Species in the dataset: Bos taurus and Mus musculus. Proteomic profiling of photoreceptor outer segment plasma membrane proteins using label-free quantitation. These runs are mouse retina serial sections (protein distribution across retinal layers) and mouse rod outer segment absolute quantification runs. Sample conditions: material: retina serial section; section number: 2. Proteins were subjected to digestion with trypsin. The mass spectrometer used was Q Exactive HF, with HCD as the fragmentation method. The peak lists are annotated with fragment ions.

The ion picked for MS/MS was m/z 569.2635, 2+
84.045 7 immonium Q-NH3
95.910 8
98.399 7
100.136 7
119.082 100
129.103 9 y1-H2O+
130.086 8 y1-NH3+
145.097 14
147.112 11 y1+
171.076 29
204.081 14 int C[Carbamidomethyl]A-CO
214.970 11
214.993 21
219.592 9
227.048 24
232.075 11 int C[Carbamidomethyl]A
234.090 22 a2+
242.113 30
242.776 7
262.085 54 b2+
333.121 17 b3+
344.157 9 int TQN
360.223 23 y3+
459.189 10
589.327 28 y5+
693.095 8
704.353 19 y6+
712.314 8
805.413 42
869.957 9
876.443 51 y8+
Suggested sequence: TC[Carbamidomethyl]ATDTQNVK
Estimated probability: 0.99
Formula: C44H76N14O19S
Monoisotopic mass: 1136.5132 Da
Intensity explained: 45%
Neutral mass: 1136.512 Da